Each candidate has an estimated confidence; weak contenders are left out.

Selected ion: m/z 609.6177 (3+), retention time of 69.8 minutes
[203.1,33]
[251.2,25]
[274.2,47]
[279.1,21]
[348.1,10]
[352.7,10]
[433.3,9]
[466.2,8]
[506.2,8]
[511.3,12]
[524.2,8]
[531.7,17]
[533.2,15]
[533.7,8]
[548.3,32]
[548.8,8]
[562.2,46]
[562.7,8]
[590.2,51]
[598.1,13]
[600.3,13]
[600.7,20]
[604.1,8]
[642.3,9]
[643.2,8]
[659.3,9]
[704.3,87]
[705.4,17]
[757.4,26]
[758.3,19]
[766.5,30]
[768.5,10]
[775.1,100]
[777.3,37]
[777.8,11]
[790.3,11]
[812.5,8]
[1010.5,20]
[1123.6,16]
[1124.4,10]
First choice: FMGPPHDDLINGGSDVR
Certainty: very high, 99%
Alternative assignments: none
PTMs: none
Elemental formula: C78H119N23O26S
Calculated monoisotopic mass: 1825.8417 Da
Precursor mass error: -5.7 ppm
Species: Prymnesium parvum
Neutral mass: 1825.831 Da
Peak identities: y_2 (274.2), y_5 (533.2), y_6 (590.2), y_7 (704.3), y_7++ (352.7), y_15++ (775.1), b_2 (279.1), b_4 (433.3), b_9 (1010.5), b_9++ (506.2), b_10 (1123.6), b_10++ (562.2), b_15++ (777.3), b_15-H2O++ (768.5), a_2 (251.2), y_7 13C (705.4), b_10 13C (1124.4)

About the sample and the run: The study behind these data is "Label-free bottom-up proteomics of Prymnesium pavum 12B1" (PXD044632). Species: Prymnesium parvum. Experimental condition: strain: 12B1; material: lyophilized cell pellet; extract: tryptic peptides (urea/SDS lysate). Digestion protease: trypsin. The measurements used Orbitrap Fusion as the mass spectrometer and CID for fragmentation. MS2 resolution: low (0.5 m/z tolerance).